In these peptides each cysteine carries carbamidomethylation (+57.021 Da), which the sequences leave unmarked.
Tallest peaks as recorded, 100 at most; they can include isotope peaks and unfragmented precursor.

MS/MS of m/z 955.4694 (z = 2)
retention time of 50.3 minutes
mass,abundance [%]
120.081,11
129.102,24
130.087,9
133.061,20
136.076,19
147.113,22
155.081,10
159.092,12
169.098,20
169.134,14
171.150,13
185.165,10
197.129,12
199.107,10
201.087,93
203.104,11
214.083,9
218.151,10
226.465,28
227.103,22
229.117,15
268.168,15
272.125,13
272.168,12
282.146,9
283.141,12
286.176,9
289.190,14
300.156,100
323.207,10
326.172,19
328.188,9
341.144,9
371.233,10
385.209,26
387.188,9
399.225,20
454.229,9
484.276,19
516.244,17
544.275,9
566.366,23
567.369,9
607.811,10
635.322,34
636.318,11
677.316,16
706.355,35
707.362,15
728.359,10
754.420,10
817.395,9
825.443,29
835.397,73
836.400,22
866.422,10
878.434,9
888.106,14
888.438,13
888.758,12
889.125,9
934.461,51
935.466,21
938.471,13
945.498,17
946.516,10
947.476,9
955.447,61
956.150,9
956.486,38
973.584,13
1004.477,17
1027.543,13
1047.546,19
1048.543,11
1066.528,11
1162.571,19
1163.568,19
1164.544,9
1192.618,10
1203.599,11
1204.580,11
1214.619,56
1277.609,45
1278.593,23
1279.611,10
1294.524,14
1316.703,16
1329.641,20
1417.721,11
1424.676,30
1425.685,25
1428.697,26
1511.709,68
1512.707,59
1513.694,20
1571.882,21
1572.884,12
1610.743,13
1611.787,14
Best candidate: AEVVSFDDLVEAGSMAAAK 99%
Calculated monoisotopic mass: 1908.9139 Da
Precursor error: +5.4 ppm
Cleavages seen: 14 of 18
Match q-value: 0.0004
Labelled peaks:
- y1, 147.113
- y2, 218.151
- y3, 289.190
- y7, 635.322
- y8, 706.355
- y9, 835.397
- y10, 934.461
- y11, 1047.546
- y12, 1162.571
- y13, 1277.609
- y14, 1424.676
- y15, 1511.709
- b2, 201.087
- b3, 300.156
- b4, 399.225
- b11, 1204.580
- y1-H2O, 129.102
- y1-NH3, 130.087
- y9-H2O, 817.395
- b3-H2O, 282.146
- a4, 371.233
- EV internal, 229.117
- VVS-H2O internal, 268.168
- VVS internal, 286.176
- EVV internal, 328.188
- imm. F, 120.081
- y8+i, 707.362
- y9+i, 836.400
- y10+i, 935.466
- y11+i, 1048.543
- y12+i, 1163.568
- y14+i, 1425.685
- y15+i, 1512.707

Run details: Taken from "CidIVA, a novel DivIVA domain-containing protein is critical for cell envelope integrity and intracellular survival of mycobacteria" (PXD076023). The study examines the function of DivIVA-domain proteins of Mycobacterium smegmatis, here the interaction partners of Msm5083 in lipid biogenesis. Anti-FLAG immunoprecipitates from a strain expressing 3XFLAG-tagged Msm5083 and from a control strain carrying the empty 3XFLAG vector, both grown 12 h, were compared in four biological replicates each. Experimental condition: organism: Mycobacterium smegmatis; material: cell lysate immunoprecipitate; treatment: anti-FLAG pull-down; time: 12 h growth. Digestion was done with trypsin. The peptide ions were fragmented by HCD; the mass spectrometer was orbitrap.